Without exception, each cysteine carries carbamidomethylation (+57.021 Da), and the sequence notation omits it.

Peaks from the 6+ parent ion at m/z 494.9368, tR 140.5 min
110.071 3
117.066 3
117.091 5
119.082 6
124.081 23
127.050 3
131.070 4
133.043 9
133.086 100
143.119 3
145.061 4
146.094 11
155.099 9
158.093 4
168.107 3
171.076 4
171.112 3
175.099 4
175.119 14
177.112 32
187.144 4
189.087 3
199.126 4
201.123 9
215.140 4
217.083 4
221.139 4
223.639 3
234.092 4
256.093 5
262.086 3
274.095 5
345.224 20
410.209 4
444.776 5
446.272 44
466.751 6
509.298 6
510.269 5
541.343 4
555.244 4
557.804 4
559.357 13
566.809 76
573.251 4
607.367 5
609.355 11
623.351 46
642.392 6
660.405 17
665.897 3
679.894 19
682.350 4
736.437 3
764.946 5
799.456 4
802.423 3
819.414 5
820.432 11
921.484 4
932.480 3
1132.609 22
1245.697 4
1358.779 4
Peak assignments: y_1 at 175.119 | y_3 at 345.224 | y_4 at 446.272 | y_4(2+) at 223.639 | y_5 at 559.357 | y_6 at 660.405 | y_7 at 820.432 | y_8 at 921.484 | b_2 at 201.123 | b_5 at 607.367 | b_8(2+) at 444.776 | b_9(2+) at 509.298 | b_10 at 1132.609 | b_10(2+) at 566.809 | b_11 at 1245.697 | b_11(2+) at 623.351 | b_12 at 1358.779 | b_12(2+) at 679.894 | b_13(2+) at 736.437 | b_14(2+) at 764.946 | y_1-NH3 at 158.093 | y_5-H2O at 541.343 | y_6-H2O at 642.392 | y_7-H2O at 802.423 | b_10-H2O(2+) at 557.804 | b_15-H2O(2+) at 799.456 | internal-GS-CO at 117.066 | internal-GS-H2O at 127.050 | internal-LG-CO at 143.119 | internal-GS at 145.061 | internal-LG at 171.112 | internal-LT-CO at 187.144 | internal-SE-CO at 189.087 | internal-LT at 215.140 | internal-SE at 217.083 | internal-TC-CO at 234.092 | internal-TC at 262.086 | imm(H) at 110.071 | imm(C(cam)) at 133.043
Top candidate: LSLHRPALEDLLLGSEAN[Deamidated]LTCTLTGLR (prob. 85%); another sequence or form (prob. 15%)
Modifications: deamidation on N18; Chemical formula: C128H218N36O42S; Theoretical neutral mass: 2963.5750 Da; Backbone bonds with an ion: 16 of 26

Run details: Taxon: Homo sapiens. Sample details: material: urine; method: Orbitrap Exploris 480, FAIMS 3 compensation voltages, 180 min gradient. Digestion enzyme: trypsin. Fragmentation | HCD.